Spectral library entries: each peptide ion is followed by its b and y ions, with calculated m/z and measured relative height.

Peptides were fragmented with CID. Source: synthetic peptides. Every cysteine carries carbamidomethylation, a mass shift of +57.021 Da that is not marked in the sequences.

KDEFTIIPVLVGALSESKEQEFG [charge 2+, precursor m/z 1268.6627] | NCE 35
373.172 1 <b3>
480.209 1 <y4>
520.240 1 <b4>
609.251 1 <y5>
621.288 2 <b5>
628.368 1 <b11^2>
641.302 1 <y12^2>
656.879 1 <b12^2>
692.398 1 <b13^2>
734.372 10 <b6>
737.346 2 <y6>
747.378 1 <y14^2>
792.456 1 <b15^2>
824.378 7 <y7>
845.438 1 <y16^2>
847.456 41 <b7>
900.493 1 <b17^2>
901.980 1 <y17^2>
944.509 1 <b8>
953.421 4 <y8>
958.522 1 <y18^2>
964.541 1 <b18^2>
1029.062 3 <b19^2>
1040.453 11 <y9>
1043.577 9 <b9>
1082.580 2 <y20^2>
1093.091 3 <b20^2>
1147.102 1 <y21^2>
1153.537 6 <y10>
1156.661 8 <b10>
1157.612 11 <b21^2>
1204.615 3 <y22^2>
1224.574 6 <y11>
1231.147 6 <b22^2>
1255.730 11 <b11>
1281.596 12 <y12>
1312.751 2 <b12>
1380.664 10 <y13>
1383.788 5 <b13>
1493.748 11 <y14>
1496.872 7 <b14>
1583.904 2 <b15>
1592.817 2 <y15>
1689.869 100 <y16>
1712.947 5 <b16>
1799.979 1 <b17>
1802.953 17 <y17>
1916.037 2 <y18>
1928.074 1 <b18>

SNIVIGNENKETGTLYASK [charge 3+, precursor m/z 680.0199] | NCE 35
202.082 8 <b2>
234.145 1 <y2>
291.168 1 <y5^2>
305.182 2 <y3>
315.166 20 <b3>
370.203 2 <y7^2>
414.235 23 <b4>
420.727 1 <y8^2>
468.245 13 <y4>
485.248 1 <y9^2>
527.319 23 <b5>
535.285 2 <b10^2>
549.295 6 <y10^2>
581.329 6 <y5>
584.340 5 <b6>
599.807 18 <b11^2>
606.317 12 <y11^2>
650.331 32 <b12^2>
670.838 50 <y12^2>
698.383 3 <b7>
727.860 7 <y13^2>
729.365 5 <b14^2>
739.398 28 <y7>
785.907 8 <b15^2>
812.912 100 <y15^2>
827.426 4 <b8>
840.446 16 <y8>
867.439 6 <b16^2>
902.957 5 <b17^2>
918.989 33 <y17^2>
941.469 2 <b9>
946.473 6 <b18^2>
969.489 8 <y9>
976.010 2 <y18^2>
1069.564 1 <b10>
1097.584 1 <y10>
1198.606 2 <b11>
1211.627 2 <y11>
1299.654 1 <b12>
1340.669 1 <y12>
1356.675 1 <b13>

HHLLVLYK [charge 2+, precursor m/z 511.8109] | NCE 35
147.113 1 <y1>
251.150 2 <b4^2>
261.668 1 <y4^2>
275.125 26 <b2>
300.684 1 <b5^2>
310.176 9 <y2>
318.210 1 <y5^2>
357.227 2 <b6^2>
388.209 2 <b3>
423.260 5 <y3>
438.758 2 <b7^2>
443.281 100 <y7^2>
501.293 3 <b4>
522.329 2 <y4>
600.362 7 <b5>
635.413 10 <y5>
713.446 16 <b6>
748.497 52 <y6>
876.509 11 <b7>
885.556 14 <y7>

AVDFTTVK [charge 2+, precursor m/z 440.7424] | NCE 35
147.113 2 <y1>
171.113 20 <b2>
246.181 1 <y2>
286.140 5 <b3>
298.176 1 <y5^2>
347.229 2 <y3>
355.690 1 <y6^2>
405.224 3 <y7^2>
433.208 1 <b4>
448.277 2 <y4>
534.256 1 <b5>
595.345 8 <y5>
635.304 1 <b6>
710.372 100 <y6>
734.372 4 <b7>
809.440 1 <y7>

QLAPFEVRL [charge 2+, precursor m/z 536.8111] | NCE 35
242.150 11 <b2>
288.203 12 <y2>
313.187 15 <b3>
332.195 1 <y5^2>
380.721 100 <y6^2>
387.271 19 <y3>
410.240 1 <b4>
416.240 14 <y7^2>
471.264 2 <b8^2>
516.314 9 <y4>
557.308 1 <b5>
663.382 4 <y5>
686.351 2 <b6>
760.435 36 <y6>
785.419 1 <b7>
831.472 15 <y7>
941.520 1 <b8>
944.556 1 <y8>

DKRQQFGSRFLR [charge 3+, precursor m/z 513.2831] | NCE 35
144.605 1 <y2^2>
175.119 49 <y1>
218.139 2 <y3^2>
244.129 23 <b2>
264.648 4 <b4^2>
288.203 18 <y2>
296.190 7 <y4^2>
339.706 9 <y5^2>
368.217 15 <y6^2>
400.230 21 <b3>
402.212 12 <b6^2>
430.722 21 <b7^2>
435.271 36 <y3>
441.751 36 <y7^2>
474.238 34 <b8^2>
505.780 12 <y8^2>
528.289 8 <b4>
552.289 26 <b9^2>
569.809 100 <y9^2>
591.373 17 <y4>
625.823 31 <b10^2>
647.860 26 <y10^2>
656.347 12 <b5>
678.405 9 <y5>
682.365 78 <b11^2>
735.426 6 <y6>
803.416 2 <b6>
860.437 3 <b7>
882.494 1 <y7>
947.469 1 <b8>
1010.553 1 <y8>
1103.570 1 <b9>
1138.612 1 <y9>
1294.713 1 <y10>

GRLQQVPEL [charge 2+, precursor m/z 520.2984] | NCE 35
214.130 1 <b2>
228.140 1 <b4^2>
261.145 1 <y2>
292.169 1 <b5^2>
327.214 1 <b3>
341.703 1 <b6^2>
358.197 87 <y3>
390.230 5 <b7^2>
454.751 22 <b8^2>
455.272 22 <b4>
457.266 6 <y4>
491.788 1 <y8^2>
583.331 6 <b5>
585.324 1 <y5>
682.399 100 <b6>
713.383 1 <y6>
779.452 1 <b7>
826.467 1 <y7>
908.495 3 <b8>

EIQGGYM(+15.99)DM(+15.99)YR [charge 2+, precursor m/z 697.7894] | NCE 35
243.134 2 <b2>
338.182 11 <y2>
371.193 5 <b3>
374.144 1 <y5^2>
428.214 1 <b4>
455.675 1 <y6^2>
484.186 1 <y7^2>
485.218 9 <y3>
485.235 9 <b5>
512.697 5 <y8^2>
576.726 100 <y9^2>
600.245 28 <y4>
633.268 3 <y10^2>
648.299 5 <b6>
747.280 40 <y5>
795.334 2 <b7>
910.343 22 <y6>
910.361 22 <b8>
967.365 24 <y7>
1024.386 80 <y8>
1057.396 2 <b9>
1152.445 6 <y9>
1220.460 2 <b10>
1265.529 1 <y10>